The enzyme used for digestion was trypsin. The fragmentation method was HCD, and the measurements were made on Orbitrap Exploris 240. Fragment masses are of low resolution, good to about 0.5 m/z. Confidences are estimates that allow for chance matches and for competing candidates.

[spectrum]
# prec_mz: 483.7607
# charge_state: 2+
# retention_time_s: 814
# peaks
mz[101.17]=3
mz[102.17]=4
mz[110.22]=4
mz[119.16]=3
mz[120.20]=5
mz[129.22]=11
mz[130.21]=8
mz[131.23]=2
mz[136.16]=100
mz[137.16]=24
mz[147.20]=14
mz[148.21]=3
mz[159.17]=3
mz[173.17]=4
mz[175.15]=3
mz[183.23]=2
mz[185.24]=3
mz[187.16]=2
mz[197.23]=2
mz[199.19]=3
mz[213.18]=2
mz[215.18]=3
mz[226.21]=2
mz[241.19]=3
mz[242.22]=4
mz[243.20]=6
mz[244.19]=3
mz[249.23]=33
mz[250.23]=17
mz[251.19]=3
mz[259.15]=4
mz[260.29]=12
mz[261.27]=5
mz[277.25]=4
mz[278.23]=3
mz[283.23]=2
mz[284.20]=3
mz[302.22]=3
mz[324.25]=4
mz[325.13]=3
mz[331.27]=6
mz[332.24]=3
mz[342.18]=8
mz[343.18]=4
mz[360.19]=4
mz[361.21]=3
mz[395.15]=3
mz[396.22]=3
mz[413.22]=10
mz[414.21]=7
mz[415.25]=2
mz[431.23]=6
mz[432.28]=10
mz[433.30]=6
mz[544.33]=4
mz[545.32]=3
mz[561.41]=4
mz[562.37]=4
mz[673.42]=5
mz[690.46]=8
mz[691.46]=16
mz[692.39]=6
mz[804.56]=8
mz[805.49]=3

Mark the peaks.
* 147.20 = y(1)+
* 260.29 = y(2)+
* 331.27 = y(3)+
* 432.28 = y(4)+
* 561.41 = y(5)+
* 690.46 = y(6)+
* 277.25 = b(2)+
* 129.22 = y(1)-H2O+
* 242.22 = y(2)-H2O+
* 544.33 = y(5)-NH3+
* 673.42 = y(6)-NH3+
* 259.15 = b(2)-H2O+
* 249.23 = a(2)+

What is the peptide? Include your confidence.
YLEETAIK
How sure: 0.99
Close rivals: nothing close

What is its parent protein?
Trifunctional enzyme subunit alpha, mitochondrial (410325, A0A7M7R7K7), residues 240 to 247.

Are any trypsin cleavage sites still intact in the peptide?
There are none.

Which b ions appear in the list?
b2.

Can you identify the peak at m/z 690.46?
The m/z 690.46 peak is y(6)+, meaning the last 6 residues (EETAIK), charge 1+.